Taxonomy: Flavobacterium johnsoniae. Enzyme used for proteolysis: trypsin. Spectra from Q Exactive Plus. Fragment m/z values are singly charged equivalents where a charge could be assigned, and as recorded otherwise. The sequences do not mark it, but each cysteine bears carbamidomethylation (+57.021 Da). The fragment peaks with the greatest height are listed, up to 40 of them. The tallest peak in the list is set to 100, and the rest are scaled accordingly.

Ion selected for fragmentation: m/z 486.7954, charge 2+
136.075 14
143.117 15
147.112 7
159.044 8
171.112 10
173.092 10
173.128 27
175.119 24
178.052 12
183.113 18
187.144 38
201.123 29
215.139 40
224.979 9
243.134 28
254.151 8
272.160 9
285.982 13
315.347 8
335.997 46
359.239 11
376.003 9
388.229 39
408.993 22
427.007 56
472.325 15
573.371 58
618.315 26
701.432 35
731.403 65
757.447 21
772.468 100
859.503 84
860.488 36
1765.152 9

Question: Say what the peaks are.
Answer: 175.119 y1+ +R, 359.239 y3+ +LA, 472.325 y4+ +I, 573.371 y5+ +T, 701.432 y6+ +Q, 772.468 y7+ +A, 859.503 y8+ +S, 201.123 b2+ +IS, 272.160 b3+ +A, 183.113 b2-H2O+, 254.151 b3-H2O+, 173.128 a2+, 187.144 internal TI-CO, 215.139 internal TI

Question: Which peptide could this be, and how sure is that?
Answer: {"ISAQTILAR": "very strong"}

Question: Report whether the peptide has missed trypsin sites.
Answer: No, none.

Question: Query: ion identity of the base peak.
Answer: The identity of the m/z 772.468 peak is y7+: the last 7 residues (AQTILAR), charge 1+.

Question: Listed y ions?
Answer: y1, y3, y4, y5, y6, y7 and y8.

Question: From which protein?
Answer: Peptidase M16 (BKM63_11230, A0A1J7BU02), residues 381 to 389.